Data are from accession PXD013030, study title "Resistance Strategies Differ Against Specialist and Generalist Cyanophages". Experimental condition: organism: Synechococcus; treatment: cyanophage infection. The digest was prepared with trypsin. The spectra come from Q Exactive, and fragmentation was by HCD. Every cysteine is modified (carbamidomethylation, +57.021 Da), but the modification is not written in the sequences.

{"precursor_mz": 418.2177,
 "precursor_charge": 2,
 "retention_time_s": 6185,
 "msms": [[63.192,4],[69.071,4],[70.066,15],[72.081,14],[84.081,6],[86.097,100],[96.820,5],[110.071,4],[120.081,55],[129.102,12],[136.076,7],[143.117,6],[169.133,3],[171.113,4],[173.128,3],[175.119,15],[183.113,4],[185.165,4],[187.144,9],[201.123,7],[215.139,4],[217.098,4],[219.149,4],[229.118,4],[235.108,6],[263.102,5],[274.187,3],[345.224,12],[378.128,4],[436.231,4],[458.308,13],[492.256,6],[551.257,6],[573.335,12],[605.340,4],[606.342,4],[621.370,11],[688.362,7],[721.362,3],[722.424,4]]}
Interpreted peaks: 175.119 y1 | 345.224 y3 | 458.308 y4 | 573.335 y5 | 688.362 y6 | 263.102 b2 | 378.128 b3 | 235.108 a2 | 143.117 internal LG-CO | 171.113 internal LG | 201.123 internal DL-CO | 229.118 internal DL | 86.097 imm. L/I | 120.081 imm. F
Best candidate: FDDLGLR
Conf.: almost certain, 99%
Modified residues: none
Formula: C37H58N10O12
Theoretical neutral mass: 834.4236 Da
Precursor error: -3.3 ppm
Explained intensity: 62%
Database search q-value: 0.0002
Residues the ladder does not order: G5-L6